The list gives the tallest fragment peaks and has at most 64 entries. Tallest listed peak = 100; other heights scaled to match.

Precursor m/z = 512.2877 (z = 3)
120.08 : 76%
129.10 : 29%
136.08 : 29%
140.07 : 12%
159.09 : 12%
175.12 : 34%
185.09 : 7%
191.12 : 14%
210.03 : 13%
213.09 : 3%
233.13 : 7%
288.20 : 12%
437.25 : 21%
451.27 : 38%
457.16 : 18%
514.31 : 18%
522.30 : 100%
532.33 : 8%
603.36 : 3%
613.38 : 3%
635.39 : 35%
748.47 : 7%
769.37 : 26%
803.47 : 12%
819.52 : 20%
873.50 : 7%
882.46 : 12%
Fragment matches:
175.12 y1 +R
288.20 y2 +L
451.27 y3 +Y
522.30 y4 +A
635.39 y5 +I
748.47 y6 +L
819.52 y7 +A
213.09 b2-H2O
457.16 b4-H2O
769.37 b7-H2O
882.46 b8-H2O
136.08 imm Y
Top hit: ETEDLKALIAYLR
Certainty: firm, 99%
Next best: none close
Molecular formula: C69H115N17O22
Monoisotopic mass: 1533.8403 Da
Error: +0.7 ppm
Cleavages seen: 7 of 12
Neutral mass: 1533.841 Da

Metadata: The specimen is from Pseudomonas putida KT2440. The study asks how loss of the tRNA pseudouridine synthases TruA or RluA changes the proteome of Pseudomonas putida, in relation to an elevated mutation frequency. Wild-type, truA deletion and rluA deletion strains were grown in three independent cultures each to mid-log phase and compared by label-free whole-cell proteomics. Cells grown in M9 glucose + casamino acids to mid-log (OD580 ~1.0); whole-cell proteome trypsin digested; label-free LC-MS/MS on Agilent 1200 nanoLC with LTQ Orbitrap XL; MaxQuant/Perseus quantification. Recorded for this sample: strain: PaW85 (KT2440 isogenic); material: whole cells; genotype: truA deletion; medium: M9 glucose + casamino acids; time: mid-log phase. Digestion protease: trypsin. Measurements were performed with LTQ Orbitrap XL as the instrument.